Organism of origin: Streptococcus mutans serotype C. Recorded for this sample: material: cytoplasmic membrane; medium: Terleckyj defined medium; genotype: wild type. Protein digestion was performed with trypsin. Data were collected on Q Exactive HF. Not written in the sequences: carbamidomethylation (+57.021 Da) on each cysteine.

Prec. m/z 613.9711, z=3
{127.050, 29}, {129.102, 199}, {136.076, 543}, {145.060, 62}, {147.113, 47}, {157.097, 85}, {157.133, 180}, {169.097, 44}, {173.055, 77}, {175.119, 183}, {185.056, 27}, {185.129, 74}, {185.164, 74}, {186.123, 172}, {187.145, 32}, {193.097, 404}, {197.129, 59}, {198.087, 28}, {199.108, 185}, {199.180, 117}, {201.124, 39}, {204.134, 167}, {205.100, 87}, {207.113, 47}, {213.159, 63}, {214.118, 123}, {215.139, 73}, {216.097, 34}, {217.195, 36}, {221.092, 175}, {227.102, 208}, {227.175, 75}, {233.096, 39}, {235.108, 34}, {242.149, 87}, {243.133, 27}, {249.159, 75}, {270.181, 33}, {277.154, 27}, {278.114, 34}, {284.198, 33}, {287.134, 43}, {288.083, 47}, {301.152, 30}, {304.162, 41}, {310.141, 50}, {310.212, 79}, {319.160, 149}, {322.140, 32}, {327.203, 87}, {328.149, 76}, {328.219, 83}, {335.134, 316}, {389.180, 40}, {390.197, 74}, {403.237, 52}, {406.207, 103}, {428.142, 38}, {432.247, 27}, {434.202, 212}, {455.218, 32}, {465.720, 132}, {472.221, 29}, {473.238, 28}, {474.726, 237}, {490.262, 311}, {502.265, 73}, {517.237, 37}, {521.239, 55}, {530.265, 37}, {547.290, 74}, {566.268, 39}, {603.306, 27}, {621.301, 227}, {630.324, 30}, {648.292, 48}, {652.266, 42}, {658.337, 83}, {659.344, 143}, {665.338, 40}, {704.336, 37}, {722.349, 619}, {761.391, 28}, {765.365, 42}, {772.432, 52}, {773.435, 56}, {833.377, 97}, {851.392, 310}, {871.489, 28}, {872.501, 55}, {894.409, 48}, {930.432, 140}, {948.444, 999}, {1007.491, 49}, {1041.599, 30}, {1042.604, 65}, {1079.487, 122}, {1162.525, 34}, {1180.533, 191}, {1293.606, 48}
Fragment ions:
175.119  y1 +R
304.162  y2 +E
490.262  y4 +SV
621.301  y5 +M
722.349  y6 +T
851.392  y7 +E
948.444  y8 +P
474.726  y8++
1079.487  y9 +M
1180.533  y10 +T
1293.606  y11 +I
221.092  b2 +GY
335.134  b3 +N
434.202  b4 +V
547.290  b5 +I
287.134  y2-NH3
473.238  y4-NH3
704.336  y6-H2O
833.377  y7-H2O
930.432  y8-H2O
465.720  y8-H2O++
1162.525  y10-H2O
530.265  b5-NH3
193.097  a2
406.207  a4
185.164  internal VI-CO
186.123  internal NV-CO
187.145  internal IT-CO
197.129  internal IT-H2O
199.108  internal PE-CO
199.180  internal II-CO
205.100  internal TM-CO
213.159  internal VI
214.118  internal NV
215.139  internal IT
227.102  internal PE
227.175  internal II
233.096  internal TM
278.114  internal YN
310.141  internal PET-H2O
327.203  internal NVI
328.149  internal PET
136.076  imm. Y
What it could be:
  GYNVIITMPETMSVER - 99%
Modifications: none
Chemical formula: C79H130N20O26S2
Monoisotopic mass: 1838.8907 Da
Mass error: +0.4 ppm
Backbone bonds with an ion: 13 of 15
Source protein: Cysteine synthase (cysK, A0AAX1JZP6)
Residues: 88-103
Taxon: Streptococcus mutans
Order taken from the database: G1-Y2, S13-V14